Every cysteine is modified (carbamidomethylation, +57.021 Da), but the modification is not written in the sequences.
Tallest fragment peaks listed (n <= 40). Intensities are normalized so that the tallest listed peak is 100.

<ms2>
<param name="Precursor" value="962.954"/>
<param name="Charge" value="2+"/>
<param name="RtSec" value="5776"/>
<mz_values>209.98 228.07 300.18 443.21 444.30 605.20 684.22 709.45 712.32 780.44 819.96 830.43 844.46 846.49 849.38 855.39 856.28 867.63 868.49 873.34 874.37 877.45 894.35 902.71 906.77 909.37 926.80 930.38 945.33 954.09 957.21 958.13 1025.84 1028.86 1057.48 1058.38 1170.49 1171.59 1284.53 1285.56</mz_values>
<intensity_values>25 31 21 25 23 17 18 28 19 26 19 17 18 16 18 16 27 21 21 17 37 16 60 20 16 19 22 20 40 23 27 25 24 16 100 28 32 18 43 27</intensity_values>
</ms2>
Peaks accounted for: y5 (709.45), y6 (780.44), y7 (894.35), y8 (1057.48), y9 (1170.49), y10 (1284.53), y14++ (849.38), b2 (228.07), b8 (868.49), y7-NH3 (877.45), b2-H2O (209.98), p-H2O++ (954.09), y8 13C (1058.38), y9 13C (1171.59), y10 13C (1285.56)
Match: (+43.01)-LALDGQNIYNACCTLR
Confidence: unlikely
Neutral mass: 1923.893 Da

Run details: Source organism: Homo sapiens. The protease here was trypsin. MS2 spectra: HCD, acquired on Orbitrap Fusion Lumos. The fragment scans are low resolution (about ±0.5 m/z).